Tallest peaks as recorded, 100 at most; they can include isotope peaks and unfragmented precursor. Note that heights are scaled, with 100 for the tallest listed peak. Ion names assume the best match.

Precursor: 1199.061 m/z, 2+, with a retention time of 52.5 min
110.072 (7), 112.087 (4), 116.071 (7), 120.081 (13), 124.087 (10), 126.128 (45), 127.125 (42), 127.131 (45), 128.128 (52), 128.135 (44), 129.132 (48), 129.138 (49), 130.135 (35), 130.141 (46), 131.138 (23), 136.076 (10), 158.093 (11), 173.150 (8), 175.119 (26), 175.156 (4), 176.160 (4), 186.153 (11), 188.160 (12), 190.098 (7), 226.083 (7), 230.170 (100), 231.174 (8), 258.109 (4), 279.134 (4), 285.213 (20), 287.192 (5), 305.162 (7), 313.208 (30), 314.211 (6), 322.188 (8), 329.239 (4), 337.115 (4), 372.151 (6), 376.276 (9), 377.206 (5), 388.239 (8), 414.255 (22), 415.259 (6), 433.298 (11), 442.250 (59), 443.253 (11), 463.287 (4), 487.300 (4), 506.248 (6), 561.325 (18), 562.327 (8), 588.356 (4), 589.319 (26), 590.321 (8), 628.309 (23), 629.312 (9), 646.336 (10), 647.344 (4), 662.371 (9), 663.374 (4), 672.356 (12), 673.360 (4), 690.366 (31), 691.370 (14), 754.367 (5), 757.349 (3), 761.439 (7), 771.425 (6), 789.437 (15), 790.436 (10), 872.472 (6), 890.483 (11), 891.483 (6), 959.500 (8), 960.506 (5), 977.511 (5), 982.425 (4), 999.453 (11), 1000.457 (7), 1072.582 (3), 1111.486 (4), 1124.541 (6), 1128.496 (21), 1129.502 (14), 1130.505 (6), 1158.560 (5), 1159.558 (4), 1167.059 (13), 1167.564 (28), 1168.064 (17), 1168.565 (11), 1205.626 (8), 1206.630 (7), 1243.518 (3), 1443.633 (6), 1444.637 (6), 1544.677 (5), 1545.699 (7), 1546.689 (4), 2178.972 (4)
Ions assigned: 175.119 -> y1; 322.188 -> y2; 628.309 -> y4; 757.349 -> y5; 999.453 -> y7; 1128.496 -> y8; 1243.518 -> y9; 1443.633 -> y11; 1544.677 -> y12; 377.206 -> b1; 506.248 -> b2; 754.367 -> b4; 158.093 -> y1-NH3; 305.162 -> y2-NH3; 982.425 -> y7-NH3; 442.250 -> b2-CH4SO; 589.319 -> b3-CH4SO; 690.366 -> b4-CH4SO; 789.437 -> b5-CH4SO; 890.483 -> b6-CH4SO; 977.511 -> b7-CH4SO; 1205.626 -> b9-CH4SO; 1167.059 -> precursor-CH4SO(2+); 372.151 -> internal-ENQ; 112.087 -> Imm-R-NH3; 120.081 -> Imm-F; 136.076 -> Imm-Y; 230.170 -> cleaved tag; 126.128 -> reporter; 127.125 -> reporter; 127.131 -> reporter; 128.128 -> reporter; 128.135 -> reporter; 129.132 -> reporter; 129.138 -> reporter; 130.135 -> reporter; 130.141 -> reporter; 131.138 -> reporter; 231.174 -> cleaved tag isotope; 443.253 -> b2-CH4SO isotope; 590.321 -> b3-CH4SO isotope; 629.312 -> y4 isotope; 691.370 -> b4-CH4SO isotope; 790.436 -> b5-CH4SO isotope; 891.483 -> b6-CH4SO isotope; 1000.457 -> y7 isotope; 1129.502 -> y8 isotope; 1130.505 -> y8 2nd isotope; 1167.564 -> precursor-CH4SO(2+) isotope; 1168.064 -> precursor-CH4SO(2+) 2nd isotope; 1168.565 -> precursor-CH4SO(2+) 3rd isotope; 1206.630 -> b9-CH4SO isotope; 1444.637 -> y11 isotope
Proposed peptide: (tmt)-M(ox)EFTVTSLDENQEYE(me)FR (strong, 90%)
Chemical formula: C102[13C]4H158N23[15N]O37S
Theoretical neutral mass: 2396.1045 Da
Explained intensity: 74%
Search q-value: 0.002
Observed mass: 2396.107 Da
Stretches of unproven order: F3-T4, S7-L8, N11-Q12, Y14-E15

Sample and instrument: The sample under study is from Mus musculus. Sample details: strain: C57BL/6 background; material: tibialis anterior muscle; health: mixed: healthy and Duchenne muscular dystrophy models; multiplexed genotypes: wild type, mdx, mdx52 (3 mice each); fraction: IEF fraction 15. The digest was prepared with trypsin. The measurements used Q Exactive as the mass spectrometer and HCD for fragmentation.